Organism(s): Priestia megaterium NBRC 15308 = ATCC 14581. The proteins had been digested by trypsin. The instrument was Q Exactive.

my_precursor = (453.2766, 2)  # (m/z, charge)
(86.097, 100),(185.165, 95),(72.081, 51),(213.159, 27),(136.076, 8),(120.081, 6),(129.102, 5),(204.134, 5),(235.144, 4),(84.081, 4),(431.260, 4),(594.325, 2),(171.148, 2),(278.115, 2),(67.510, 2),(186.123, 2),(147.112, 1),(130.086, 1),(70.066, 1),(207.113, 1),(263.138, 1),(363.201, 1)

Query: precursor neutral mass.
A neutral mass of 904.539 Da follows from (m/z − 1.00728) × 2.

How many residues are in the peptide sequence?
Peptide length = 9 residues.

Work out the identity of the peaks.
72.08 -> imm(V); 84.08 -> imm(K-NH3); 86.10 -> imm(L/I); 129.10 -> y1-H2O; 130.09 -> y1-NH3; 136.08 -> imm(Y); 147.11 -> y1; 185.17 -> a2; 186.12 -> y2-H2O; 204.13 -> y2; 213.16 -> b2; 235.14 -> internal VY-CO; 263.14 -> internal VY; 278.12 -> internal YGG; 431.26 -> y5; 594.33 -> y6

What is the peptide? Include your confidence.
LVVYGGIGK - firm

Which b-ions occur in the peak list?
b2.

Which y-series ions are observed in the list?
y1, y2, y5 and y6.

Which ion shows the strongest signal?
At m/z 86.097 the ion is imm(L/I), which denotes the immonium ion of leucine or isoleucine.